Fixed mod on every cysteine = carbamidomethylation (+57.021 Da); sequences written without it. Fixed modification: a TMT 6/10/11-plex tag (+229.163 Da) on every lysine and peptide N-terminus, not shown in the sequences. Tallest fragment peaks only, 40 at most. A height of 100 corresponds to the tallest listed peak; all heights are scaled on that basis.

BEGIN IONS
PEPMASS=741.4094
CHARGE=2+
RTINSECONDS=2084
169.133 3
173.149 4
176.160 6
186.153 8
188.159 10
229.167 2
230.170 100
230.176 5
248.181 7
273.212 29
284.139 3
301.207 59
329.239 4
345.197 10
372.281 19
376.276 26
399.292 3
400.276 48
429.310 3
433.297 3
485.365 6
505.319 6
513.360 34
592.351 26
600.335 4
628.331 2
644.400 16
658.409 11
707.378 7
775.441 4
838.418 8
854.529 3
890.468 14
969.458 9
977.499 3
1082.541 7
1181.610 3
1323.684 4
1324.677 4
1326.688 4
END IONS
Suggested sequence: AVLMMDSEK
Estimated confidence: almost certain
Matched intensity: 80% | Bond coverage: 8 of 8 | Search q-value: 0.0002 | Neutral mass: 1480.804 Da | Residues the ladder does not order: none
Fragment annotation: intact tag = 230.170; a1 = 273.212; b1 = 301.207; a2 = 372.281; y1 = 376.276; b2 = 400.276; a3 = 485.365; y2 = 505.319; b3 = 513.360; y3 = 592.351; b4 = 644.400; y4 = 707.378; b5 = 775.441; y5 = 838.418; b6 = 890.468; y6 = 969.458; b7 = 977.499; y7 = 1082.541; y8 = 1181.610

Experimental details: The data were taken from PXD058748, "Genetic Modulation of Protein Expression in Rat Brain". The sample comes from Rattus norvegicus. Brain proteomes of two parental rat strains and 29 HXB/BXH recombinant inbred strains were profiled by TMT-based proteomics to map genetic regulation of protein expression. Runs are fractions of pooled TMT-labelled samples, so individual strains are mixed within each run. Recorded for this sample: material: whole brain. The enzyme used for digestion was trypsin. The peptide ions were fragmented by HCD; the mass spectrometer was Orbitrap Fusion.